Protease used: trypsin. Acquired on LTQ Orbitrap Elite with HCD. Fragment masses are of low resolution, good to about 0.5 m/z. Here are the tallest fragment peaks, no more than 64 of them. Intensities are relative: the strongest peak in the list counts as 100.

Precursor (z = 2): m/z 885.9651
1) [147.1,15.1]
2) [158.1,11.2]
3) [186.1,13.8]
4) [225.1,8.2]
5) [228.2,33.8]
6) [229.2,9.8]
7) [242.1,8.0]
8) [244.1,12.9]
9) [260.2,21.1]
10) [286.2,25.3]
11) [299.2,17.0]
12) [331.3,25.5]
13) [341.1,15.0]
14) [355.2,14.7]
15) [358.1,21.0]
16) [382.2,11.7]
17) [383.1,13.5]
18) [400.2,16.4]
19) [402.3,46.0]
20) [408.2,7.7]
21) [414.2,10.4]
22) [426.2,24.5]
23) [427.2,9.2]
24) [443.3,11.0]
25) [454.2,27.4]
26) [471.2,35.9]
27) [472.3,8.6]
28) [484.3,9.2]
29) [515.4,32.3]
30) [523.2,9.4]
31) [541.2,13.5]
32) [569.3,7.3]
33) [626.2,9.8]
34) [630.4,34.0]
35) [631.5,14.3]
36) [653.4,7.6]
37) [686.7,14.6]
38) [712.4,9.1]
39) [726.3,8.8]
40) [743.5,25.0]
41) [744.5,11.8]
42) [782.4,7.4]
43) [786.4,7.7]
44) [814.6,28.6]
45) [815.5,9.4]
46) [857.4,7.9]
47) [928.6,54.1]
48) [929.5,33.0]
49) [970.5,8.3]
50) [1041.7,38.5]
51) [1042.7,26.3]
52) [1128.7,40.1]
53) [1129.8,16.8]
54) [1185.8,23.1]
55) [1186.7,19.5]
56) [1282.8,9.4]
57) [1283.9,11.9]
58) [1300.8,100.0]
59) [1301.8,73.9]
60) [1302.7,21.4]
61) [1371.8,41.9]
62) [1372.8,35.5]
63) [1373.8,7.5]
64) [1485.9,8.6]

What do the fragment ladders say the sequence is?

Given a precursor m/z of 885.9651 and a charge of 2+, the neutral mass equals 1769.916 Da.

y ions, from the C-terminus, starting at water plus a proton (19.018):
y1 147.1: +128.1 = K/Q
y2 260.2: +113.1 = L/I
y3 331.3: +71.1 = A
y4 402.3: +71.0 = A
y5 515.4: +113.1 = L/I
y6 630.4: +115.0 = D
y7 743.5: +113.1 = L/I
y8 814.6: +71.1 = A
y9 928.6: +114.0 = N
y10 1041.7: +113.1 = L/I
y11 1128.7: +87.0 = S
y12 1185.8: +57.1 = G
y13 1300.8: +115.0 = D
y14 1371.8: +71.0 = A
y15 1485.9: +114.1 = N
End of the y ladder to MH+: 285.0 = a gap, perhaps E + R, or V + W

The b series is read from the N-terminus and starts from a proton (1.007):
b? 286.2: +285.2 = a gap, perhaps E + R, or V + W
b? 400.2: +114.0 = N
b? 471.2: +71.0 = A

From these steps alone: [285.2 Da]NADGSLNALDLAAL(K/Q). Read L as L or I.

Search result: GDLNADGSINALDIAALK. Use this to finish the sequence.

285.2 = GDL (calculated 285.132)
The peptide's calculated mass is 1769.916 Da.

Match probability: 99%
Annotated peaks: [(147.1, "y1"), (260.2, "y2"), (286.2, "b3"), (331.3, "y3"), (382.2, "b4-H2O"), (383.1, "b4-NH3"), (400.2, "b4"), (402.3, "y4"), (443.3, "a5"), (454.2, "b5-NH3"), (471.2, "b5"), (472.3, "b5 isotope"), (515.4, "y5"), (569.3, "b6-NH3"), (626.2, "b7-NH3"), (630.4, "y6"), (631.5, "y6 isotope"), (686.7, "y14++"), (712.4, "b8-H2O"), (743.5, "y7"), (744.5, "y7 isotope"), (814.6, "y8"), (815.5, "y8 isotope"), (857.4, "y17++"), (928.6, "y9"), (929.5, "y9 isotope"), (1041.7, "y10"), (1042.7, "y10 isotope"), (1128.7, "y11"), (1129.8, "y11 isotope"), (1185.8, "y12"), (1186.7, "y12 isotope"), (1282.8, "y13-H2O"), (1300.8, "y13"), (1301.8, "y13 isotope"), (1371.8, "y14"), (1372.8, "y14 isotope"), (1485.9, "y15")]